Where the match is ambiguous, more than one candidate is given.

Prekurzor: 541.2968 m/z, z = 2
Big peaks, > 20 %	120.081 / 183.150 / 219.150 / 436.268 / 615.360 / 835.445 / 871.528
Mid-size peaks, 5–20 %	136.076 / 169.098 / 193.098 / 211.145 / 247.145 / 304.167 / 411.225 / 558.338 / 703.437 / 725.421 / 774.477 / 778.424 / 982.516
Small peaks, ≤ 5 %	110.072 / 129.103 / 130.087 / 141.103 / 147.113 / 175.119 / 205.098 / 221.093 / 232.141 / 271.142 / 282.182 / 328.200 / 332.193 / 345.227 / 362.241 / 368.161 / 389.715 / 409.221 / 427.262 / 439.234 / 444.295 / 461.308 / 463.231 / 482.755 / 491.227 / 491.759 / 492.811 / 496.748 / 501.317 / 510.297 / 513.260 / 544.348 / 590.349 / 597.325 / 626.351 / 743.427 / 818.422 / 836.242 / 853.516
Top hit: VFGYGGGVIGR
Confidence: 0.99
Mods: none; Monoisotopic mass: 1080.5716 Da; Mass error: +6.9 ppm; Matched intensity: 53%; Backbone bonds with an ion: 10 of 10; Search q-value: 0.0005; Precursor neutral mass: 1080.579 Da; Order not fixed by the main ion series: none
Annotated peaks:
imm F: 120.08
imm Y: 136.08
y1: 175.12
int. GY-CO: 193.10
int. FG: 205.10
a2: 219.15
int. GY: 221.09
y2: 232.14
b2: 247.15
int. GGGV: 271.14
b3: 304.17
y3-NH3: 328.20
y3: 345.23
int. FGY: 368.16
y8²⁺: 389.72
y4: 444.30
y10²⁺: 491.76
y5: 501.32
y6: 558.34
y7: 615.36
y8: 778.42
y9-NH3: 818.42
y9: 835.45
y10: 982.52

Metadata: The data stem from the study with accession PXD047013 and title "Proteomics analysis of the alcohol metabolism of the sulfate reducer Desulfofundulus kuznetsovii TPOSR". The sample derives from Desulfofundulus sp. TPOSR. Conditions of this sample: strain: TPOSR (DSM 110707); genome: GCF_011393055.1; material: cells; treatment: lactate (20 mM) as electron donor; time: mid-exponential phase. Digestion: trypsin. Fragmentation was carried out by HCD, with Orbitrap Exploris 480 as the instrument.